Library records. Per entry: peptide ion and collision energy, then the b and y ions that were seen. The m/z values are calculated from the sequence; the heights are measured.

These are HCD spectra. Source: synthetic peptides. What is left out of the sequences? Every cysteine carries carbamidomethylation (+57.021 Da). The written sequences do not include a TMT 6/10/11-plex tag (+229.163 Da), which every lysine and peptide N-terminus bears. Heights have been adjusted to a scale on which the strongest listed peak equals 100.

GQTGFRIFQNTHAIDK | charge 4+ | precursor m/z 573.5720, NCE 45
287.192 10 b1
376.276 100 y1
406.745 4 y5++
415.250 17 b2
438.748 34 b6++
491.303 59 y2
495.290 11 b7++
516.298 8 b3
568.824 32 b8++
573.319 25 b4
604.387 44 y3
632.854 39 b9++
675.424 45 y4
689.875 58 b10++
720.388 10 b5
740.399 13 b11++
808.928 2 b12++
812.483 4 y5
876.489 2 b6
989.573 3 b7
1136.641 3 b8
1264.700 2 b9

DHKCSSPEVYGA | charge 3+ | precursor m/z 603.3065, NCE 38
147.076 18 y2
241.632 1 b2++
310.140 8 y3
345.197 15 b1
420.261 10 b3++
482.256 3 b2
500.276 8 b4++
543.792 14 b5++
587.308 38 b6++
635.834 4 b7++
700.356 100 b8++
749.890 12 b9++

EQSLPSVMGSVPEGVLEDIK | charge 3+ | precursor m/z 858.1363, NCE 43
359.213 15 b1
376.276 59 y1
487.271 18 b2
489.360 54 y2
574.303 63 b3
604.387 27 y3
687.387 100 b4
733.429 22 y4
784.440 5 b5
846.513 27 y5
871.472 30 b6
970.541 30 b7
1002.603 15 y7
1101.581 7 b8
1228.699 28 y9
1245.635 5 b10

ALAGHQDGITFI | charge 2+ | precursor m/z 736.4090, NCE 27
279.170 7 y2
301.207 3 b1
380.218 7 y3
404.237 17 b6++
414.291 3 b2
461.751 21 b7++
485.328 3 b3
490.262 90 b8++
542.350 4 b4
546.804 100 b9++
597.327 83 b10++
670.862 37 b11++
679.409 17 b5
793.409 3 y7
807.467 7 b6
922.494 6 b7
979.516 3 b8
1092.600 10 b9

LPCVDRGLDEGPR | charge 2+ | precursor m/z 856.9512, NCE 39
175.119 21 y1
272.172 7 y2
329.193 67 y3
343.254 77 b1
450.238 7 y8++
458.236 100 y4
485.771 2 b6++
573.263 2 y5
600.338 7 b3
628.337 10 b9++
685.828 11 y12++
686.347 12 y6
692.858 2 b10++
699.406 3 b4
721.369 2 b11++
743.368 15 y7
769.895 3 b12++
814.433 15 b5
899.469 7 y8
970.534 2 b6
1255.667 19 b9

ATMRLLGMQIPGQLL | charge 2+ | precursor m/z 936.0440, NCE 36
132.102 6 y1
245.186 9 y2
301.207 10 b1
373.245 3 y3
402.255 3 b2
527.319 36 y5
533.295 2 b3
552.317 8 b8++
616.346 100 b9++
672.888 48 b10++
689.397 5 b4
721.415 8 b11++
749.925 15 b12++
813.955 45 b13++
870.497 12 b14++
915.565 6 b6
972.586 3 b7
1103.627 10 b8
1231.685 40 b9
1344.769 25 b10
1498.844 5 b12

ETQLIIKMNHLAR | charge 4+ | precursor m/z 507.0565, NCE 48
175.119 50 y1
246.156 17 y2
248.653 5 y4++
359.213 52 b1
460.260 55 b2
496.299 15 y4
549.824 13 y7++
588.319 100 b3
606.366 13 y8++
610.342 7 y5
642.918 2 b7++
662.908 4 y9++
701.403 29 b4
741.382 8 y6
814.487 5 b5

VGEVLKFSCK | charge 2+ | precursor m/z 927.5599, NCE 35
329.239 67 b1
376.276 75 y1
386.260 24 b2
515.303 100 b3
536.306 32 y2
542.860 15 b6++
564.336 8 y5++
614.371 62 b4
616.394 9 b7++
620.878 19 y6++
623.338 56 y3
659.910 7 b8++
670.412 28 y7++
727.455 42 b5
739.926 11 b9++
763.444 47 y9++
770.407 70 y4
1084.713 36 b6
1127.665 32 y5
1231.781 17 b7
1240.749 18 y6
1318.813 9 b8
1525.881 22 y9

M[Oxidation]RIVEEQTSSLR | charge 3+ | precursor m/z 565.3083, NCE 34
175.119 100 y1
267.157 11 b2++
288.203 7 y2
375.235 12 y3
437.755 14 b5++
462.267 29 y4
502.276 15 b6++
563.315 54 y5
566.305 12 b7++
616.829 9 b8++
659.360 34 y11++
660.345 18 b9++
691.373 41 y6
703.861 32 b10++
760.403 9 b11++
820.416 31 y7
949.458 16 y8
1048.527 8 y9

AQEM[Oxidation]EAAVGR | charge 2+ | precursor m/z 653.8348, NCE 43
175.119 100 y1
232.140 28 y2
301.207 76 b1
331.209 21 y3
402.246 21 y4
429.266 77 b2
473.283 90 y5
558.308 75 b3
602.326 37 y6
834.386 16 b5
905.424 12 b6
976.461 8 b7

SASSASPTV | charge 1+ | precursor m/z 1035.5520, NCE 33
219.134 2 y2
316.187 13 y3
317.202 11 b1
388.239 18 b2
403.219 4 y4
475.271 20 b3
562.303 36 b4
633.341 71 b5
719.357 1 y8
720.373 100 b6
918.473 12 b8

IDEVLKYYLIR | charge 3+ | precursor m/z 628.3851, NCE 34
175.119 100 y1
288.203 6 y2
343.254 20 b1
401.287 4 y3
542.839 8 y6++
578.871 59 b6++
587.324 21 b3
599.381 9 y7++
648.916 28 y8++
660.402 54 b7++
686.392 11 b4
713.437 83 y9++
727.414 7 y5
741.934 62 b8++
770.950 43 y10++
798.476 77 b9++
799.476 29 b5
855.018 65 b10++